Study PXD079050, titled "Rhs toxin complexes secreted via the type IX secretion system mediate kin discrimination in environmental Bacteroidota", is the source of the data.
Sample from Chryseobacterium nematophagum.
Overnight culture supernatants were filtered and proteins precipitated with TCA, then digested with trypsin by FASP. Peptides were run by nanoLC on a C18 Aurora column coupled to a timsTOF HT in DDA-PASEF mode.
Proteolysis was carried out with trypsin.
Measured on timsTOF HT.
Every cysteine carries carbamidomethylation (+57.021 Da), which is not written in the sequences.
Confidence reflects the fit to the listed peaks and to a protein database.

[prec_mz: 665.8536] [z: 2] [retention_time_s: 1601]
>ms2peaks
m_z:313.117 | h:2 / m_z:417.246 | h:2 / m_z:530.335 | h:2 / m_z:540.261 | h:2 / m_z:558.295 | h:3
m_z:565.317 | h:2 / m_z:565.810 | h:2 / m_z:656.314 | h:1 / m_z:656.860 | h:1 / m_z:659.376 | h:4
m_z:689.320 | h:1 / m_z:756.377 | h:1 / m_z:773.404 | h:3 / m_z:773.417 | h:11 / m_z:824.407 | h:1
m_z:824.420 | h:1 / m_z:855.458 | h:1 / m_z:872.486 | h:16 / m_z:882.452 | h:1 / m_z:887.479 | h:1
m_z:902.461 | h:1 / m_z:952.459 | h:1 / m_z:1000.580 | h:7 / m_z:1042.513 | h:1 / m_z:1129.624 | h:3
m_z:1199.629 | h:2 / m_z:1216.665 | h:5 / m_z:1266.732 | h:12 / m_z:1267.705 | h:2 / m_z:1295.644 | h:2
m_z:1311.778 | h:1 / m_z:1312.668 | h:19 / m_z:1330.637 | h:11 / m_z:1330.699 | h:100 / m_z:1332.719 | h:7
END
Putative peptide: NSEKVNEILER
Confidence: 99%
PTMs: none
Theoretical neutral mass: 1329.6888 Da
Mass error: +2.9 ppm
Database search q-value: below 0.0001
Neutral mass: 1329.693 Da
Residues the ladder does not order: L9-R11
Interpreted peaks: b3-H2O at 313.117, y3 at 417.246, y4 at 530.335, b5 at 558.295, y9++ at 565.317, y5 at 659.376, y6 at 773.417, y7-NH3 at 855.458, y7 at 872.486, y8 at 1000.580, y9 at 1129.624, y10-NH3 at 1199.629, y10 at 1216.665, precursor at 1330.699